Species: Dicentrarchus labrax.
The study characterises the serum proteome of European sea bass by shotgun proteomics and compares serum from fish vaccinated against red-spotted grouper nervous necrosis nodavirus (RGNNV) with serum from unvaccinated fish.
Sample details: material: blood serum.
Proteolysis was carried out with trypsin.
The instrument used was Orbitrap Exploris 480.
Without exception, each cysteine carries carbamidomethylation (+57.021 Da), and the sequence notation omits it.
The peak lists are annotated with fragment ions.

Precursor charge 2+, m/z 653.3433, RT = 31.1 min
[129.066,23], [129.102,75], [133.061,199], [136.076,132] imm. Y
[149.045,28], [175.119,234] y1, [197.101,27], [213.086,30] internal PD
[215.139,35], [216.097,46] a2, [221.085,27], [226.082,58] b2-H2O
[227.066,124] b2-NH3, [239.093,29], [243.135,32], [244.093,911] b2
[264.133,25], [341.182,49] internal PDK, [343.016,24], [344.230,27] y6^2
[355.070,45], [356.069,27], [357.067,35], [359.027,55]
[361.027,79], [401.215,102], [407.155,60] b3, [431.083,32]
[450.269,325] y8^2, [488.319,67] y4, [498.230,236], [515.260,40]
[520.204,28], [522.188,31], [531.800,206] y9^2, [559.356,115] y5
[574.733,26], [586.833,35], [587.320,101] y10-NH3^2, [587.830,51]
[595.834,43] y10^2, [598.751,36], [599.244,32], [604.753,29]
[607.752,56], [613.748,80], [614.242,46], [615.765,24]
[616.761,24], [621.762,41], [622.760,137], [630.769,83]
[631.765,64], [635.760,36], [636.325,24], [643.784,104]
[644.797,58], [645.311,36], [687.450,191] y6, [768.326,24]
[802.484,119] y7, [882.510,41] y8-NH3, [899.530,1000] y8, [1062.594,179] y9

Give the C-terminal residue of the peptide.
Arginine (R)

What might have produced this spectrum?
DQYPDKASIIR
Confidence: 99%
Other candidates: none

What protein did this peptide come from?
Complement C1q subcomponent subunit C (C1QC, E6ZGC8), residues 144 to 154 (other genes whose proteins hold it: 1).

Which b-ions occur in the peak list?
b2 and b3.

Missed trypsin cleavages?
1, C-terminal to K6.